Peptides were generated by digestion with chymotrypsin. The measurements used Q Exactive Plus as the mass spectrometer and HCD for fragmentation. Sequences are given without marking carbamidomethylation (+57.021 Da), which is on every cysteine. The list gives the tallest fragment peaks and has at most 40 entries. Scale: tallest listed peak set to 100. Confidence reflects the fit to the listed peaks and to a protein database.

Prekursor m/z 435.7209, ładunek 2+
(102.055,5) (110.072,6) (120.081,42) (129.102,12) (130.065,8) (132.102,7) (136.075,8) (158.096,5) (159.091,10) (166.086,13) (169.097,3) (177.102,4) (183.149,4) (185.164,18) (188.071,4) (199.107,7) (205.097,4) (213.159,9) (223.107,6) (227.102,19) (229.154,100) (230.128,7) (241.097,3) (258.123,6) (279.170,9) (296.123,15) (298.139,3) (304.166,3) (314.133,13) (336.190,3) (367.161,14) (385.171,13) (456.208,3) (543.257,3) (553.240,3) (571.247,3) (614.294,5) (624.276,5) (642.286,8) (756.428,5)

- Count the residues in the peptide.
  8 residues long.

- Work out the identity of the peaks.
  132.102: y1; 229.154: y2; 258.123: b2; 571.247: b5; 642.286: b6; 553.240: b5-H2O; 624.276: b6-H2O; 230.128: a2; 543.257: a5; 614.294: a6; 296.123: internal PES-H2O; 298.139: internal APE; 314.133: internal PES; 385.171: internal APES; 102.055: imm. E; 159.091: imm. W

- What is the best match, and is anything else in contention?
  WAPESAPL
Certainty: 99%

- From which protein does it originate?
  Cofilin-1 (CFL1, P23528), residues 104 to 111; it is shared, with other genes numbering 1.

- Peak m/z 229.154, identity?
  The ion y2 accounts for m/z 229.154: the last 2 residues (PL), charge 1+.